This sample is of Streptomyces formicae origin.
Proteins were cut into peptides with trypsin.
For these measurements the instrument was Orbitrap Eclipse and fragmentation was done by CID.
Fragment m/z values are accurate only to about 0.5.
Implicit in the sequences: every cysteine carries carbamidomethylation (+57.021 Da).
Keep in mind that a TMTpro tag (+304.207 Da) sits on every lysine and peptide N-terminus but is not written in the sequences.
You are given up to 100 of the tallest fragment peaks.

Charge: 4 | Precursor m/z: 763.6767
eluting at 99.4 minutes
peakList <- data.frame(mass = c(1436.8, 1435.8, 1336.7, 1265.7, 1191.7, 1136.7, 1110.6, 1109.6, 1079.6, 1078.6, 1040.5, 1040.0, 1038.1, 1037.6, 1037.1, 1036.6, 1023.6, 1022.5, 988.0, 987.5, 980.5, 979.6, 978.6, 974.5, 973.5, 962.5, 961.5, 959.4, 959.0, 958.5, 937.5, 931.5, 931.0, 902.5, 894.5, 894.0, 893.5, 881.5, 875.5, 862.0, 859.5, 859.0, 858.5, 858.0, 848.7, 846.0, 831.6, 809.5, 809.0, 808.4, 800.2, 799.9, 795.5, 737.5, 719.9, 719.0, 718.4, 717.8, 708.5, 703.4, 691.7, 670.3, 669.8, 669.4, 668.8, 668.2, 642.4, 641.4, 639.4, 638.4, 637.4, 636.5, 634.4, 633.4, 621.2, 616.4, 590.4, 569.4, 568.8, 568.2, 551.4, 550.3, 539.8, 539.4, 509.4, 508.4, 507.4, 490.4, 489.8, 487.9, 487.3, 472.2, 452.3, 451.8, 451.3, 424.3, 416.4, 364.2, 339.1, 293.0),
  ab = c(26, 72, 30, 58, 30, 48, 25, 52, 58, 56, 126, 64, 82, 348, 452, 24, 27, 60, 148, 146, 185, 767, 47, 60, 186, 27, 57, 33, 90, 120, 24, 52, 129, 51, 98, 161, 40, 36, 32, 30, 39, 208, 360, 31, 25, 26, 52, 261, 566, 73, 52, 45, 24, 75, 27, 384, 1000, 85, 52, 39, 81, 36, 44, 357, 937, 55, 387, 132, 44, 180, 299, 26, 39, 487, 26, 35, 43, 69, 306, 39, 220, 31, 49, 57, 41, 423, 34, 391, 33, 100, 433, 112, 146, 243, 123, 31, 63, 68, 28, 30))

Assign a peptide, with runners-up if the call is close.
  VDALQAAYEAVSPAAVLVPSSAEGK: almost certain

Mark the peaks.
451.3 [y1] | 508.4 [y2] | 637.4 [y3] | 795.5 [y5] | 979.6 [y7] | 1078.6 [y8] | 1191.7 [y9] | 809.0 [y14 2+] | 858.5 [y15 2+] | 894.0 [y16 2+] | 958.5 [y17 2+] | 1040.5 [y18 2+] | 590.4 [b3] | 703.4 [b4] | 831.6 [b5] | 902.5 [b6] | 451.8 [b6 2+] | 973.5 [b7] | 487.3 [b7 2+] | 1136.7 [b8] | 568.8 [b8 2+] | 1265.7 [b9] | 633.4 [b9 2+] | 1336.7 [b10] | 668.8 [b10 2+] | 1435.8 [b11] | 718.4 [b11 2+] | 846.0 [b14 2+] | 881.5 [b15 2+] | 931.0 [b16 2+] | 988.0 [b17 2+] | 1037.1 [b18 2+] | 961.5 [y7-H2O] | 490.4 [y2-H2O or y7 2+] | 509.4 [y2 13C] | 974.5 [b7 13C] | 980.5 [y7 13C] | 1436.8 [b11 13C]

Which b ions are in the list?
b3, b4, b5, b6, b7, b8, b9, b10, b11, b14, b15, b16, b17 and b18.

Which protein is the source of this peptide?
Electron transfer flavoprotein, alpha subunit (KY5_0896c, A0A291Q368), residues 73 to 97.